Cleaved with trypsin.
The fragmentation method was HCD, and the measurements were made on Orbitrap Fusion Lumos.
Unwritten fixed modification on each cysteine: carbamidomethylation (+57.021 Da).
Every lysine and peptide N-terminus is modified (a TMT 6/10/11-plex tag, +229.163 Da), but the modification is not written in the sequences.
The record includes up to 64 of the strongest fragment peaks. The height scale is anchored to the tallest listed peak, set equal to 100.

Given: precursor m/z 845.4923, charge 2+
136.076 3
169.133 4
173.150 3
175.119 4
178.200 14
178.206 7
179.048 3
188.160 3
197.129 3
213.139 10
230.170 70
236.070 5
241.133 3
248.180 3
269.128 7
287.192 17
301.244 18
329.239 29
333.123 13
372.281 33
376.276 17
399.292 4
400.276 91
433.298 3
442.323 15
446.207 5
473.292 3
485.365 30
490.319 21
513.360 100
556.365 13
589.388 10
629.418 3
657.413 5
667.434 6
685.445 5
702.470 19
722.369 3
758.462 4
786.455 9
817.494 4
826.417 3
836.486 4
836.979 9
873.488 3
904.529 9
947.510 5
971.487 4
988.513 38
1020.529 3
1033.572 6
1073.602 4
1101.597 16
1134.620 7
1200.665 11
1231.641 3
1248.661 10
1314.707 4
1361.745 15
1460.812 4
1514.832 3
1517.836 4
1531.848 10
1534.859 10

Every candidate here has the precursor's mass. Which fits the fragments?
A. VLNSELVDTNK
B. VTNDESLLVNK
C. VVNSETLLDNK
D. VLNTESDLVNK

D

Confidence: 0.99
Assignments:
230.170	tag ion
301.244	a1
329.239	b1
376.276	y1
442.323	b2
473.292	y2-NH3
490.319	y2
556.365	b3
589.388	y3
629.418	a4
657.413	b4
685.445	y4-NH3
702.470	y4
758.462	a5
786.455	b5
817.494	y5
836.486	p-H2O 2+
836.979	p-NH3 2+
873.488	b6
904.529	y6
971.487	b7-NH3
988.513	b7
1033.572	y7
1073.602	a8
1101.597	b8
1134.620	y8
1200.665	b9
1231.641	y9-NH3
1248.661	y9
1314.707	b10
1361.745	y10